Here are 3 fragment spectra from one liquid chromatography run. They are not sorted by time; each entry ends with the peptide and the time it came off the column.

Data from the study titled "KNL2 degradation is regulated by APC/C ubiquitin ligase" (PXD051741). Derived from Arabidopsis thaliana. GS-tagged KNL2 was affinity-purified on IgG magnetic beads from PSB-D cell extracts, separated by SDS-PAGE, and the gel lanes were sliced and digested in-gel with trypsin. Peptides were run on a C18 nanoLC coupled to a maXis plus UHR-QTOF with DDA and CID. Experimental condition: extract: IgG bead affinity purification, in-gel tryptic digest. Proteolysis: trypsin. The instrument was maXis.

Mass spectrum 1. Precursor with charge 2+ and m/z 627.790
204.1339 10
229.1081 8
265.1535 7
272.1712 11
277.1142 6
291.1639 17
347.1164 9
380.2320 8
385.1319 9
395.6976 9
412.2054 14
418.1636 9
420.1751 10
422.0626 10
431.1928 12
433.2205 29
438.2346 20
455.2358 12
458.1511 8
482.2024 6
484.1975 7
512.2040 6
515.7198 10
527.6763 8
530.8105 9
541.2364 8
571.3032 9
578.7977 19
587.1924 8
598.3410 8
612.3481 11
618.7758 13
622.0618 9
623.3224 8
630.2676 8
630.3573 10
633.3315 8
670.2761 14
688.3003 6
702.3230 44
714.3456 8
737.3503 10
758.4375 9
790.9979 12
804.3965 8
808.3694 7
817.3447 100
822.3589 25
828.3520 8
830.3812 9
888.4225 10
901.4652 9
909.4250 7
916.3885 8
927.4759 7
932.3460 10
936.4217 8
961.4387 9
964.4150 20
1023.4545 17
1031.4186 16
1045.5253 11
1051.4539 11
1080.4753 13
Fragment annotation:
y(2) 204.1339
y(3) 291.1639
y(4) 438.2346
y(8) 822.3589
b(2) 277.1142
b(3) 433.2205
b(6) 702.3230
b(7) 817.3447
b(8) 964.4150
b(9) 1051.4539
y(9)-NH3 961.4387
a(8) 936.4217
a(9) 1023.4545
p-H2O++ 618.7758
PGDD internal 385.1319
Candidates:
#1 FERPGDDFSGK: 0.99
Recorded at 22.1 min

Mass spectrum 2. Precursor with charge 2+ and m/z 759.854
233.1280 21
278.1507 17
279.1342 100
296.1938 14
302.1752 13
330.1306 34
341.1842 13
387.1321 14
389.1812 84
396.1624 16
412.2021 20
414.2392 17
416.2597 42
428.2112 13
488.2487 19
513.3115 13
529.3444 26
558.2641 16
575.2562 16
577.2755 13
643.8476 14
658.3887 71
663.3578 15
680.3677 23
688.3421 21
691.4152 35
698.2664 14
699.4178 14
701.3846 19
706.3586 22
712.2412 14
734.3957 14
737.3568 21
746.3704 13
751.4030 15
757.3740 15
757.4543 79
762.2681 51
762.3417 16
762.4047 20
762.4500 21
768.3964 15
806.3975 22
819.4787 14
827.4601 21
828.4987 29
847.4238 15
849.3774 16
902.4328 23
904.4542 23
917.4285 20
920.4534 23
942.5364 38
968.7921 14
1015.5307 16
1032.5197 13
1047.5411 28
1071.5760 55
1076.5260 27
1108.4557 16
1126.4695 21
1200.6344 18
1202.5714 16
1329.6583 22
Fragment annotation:
y(3) 416.2597
y(4) 529.3444
y(5) 658.3887
y(6) 757.4543
y(7) 828.4987
y(8) 942.5364
y(9) 1071.5760
y(10) 1200.6344
y(11) 1329.6583
b(6) 762.2681
b(6)-CH4SO 698.2664
Candidates:
#1 [Acetyl]-M[Oxidation]EEENAVEILQR: 0.99
Recorded at 49.2 min

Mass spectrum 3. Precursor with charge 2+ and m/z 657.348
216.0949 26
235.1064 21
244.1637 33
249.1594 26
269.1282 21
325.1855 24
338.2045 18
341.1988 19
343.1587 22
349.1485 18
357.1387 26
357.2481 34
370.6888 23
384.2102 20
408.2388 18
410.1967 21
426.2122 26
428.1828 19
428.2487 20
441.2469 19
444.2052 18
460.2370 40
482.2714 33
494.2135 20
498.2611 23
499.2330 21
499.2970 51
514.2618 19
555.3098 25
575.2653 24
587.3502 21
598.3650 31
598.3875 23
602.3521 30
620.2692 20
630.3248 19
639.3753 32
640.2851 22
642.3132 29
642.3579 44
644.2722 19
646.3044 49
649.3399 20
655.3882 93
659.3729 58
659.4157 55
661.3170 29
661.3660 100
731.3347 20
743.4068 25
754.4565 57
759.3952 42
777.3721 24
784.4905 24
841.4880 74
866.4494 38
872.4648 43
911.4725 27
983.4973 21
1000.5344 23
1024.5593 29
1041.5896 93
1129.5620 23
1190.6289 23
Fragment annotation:
y(2) 244.1637
y(4) 460.2370
y(5) 575.2653
y(6) 646.3044
y(7) 759.3952
y(8) 872.4648
y(9) 1000.5344
y(10) 1129.5620
b(5) 555.3098
y(9)-NH3 983.4973
Candidates:
#1 ALEQLLADSEPK: 0.99
Recorded at 42.1 min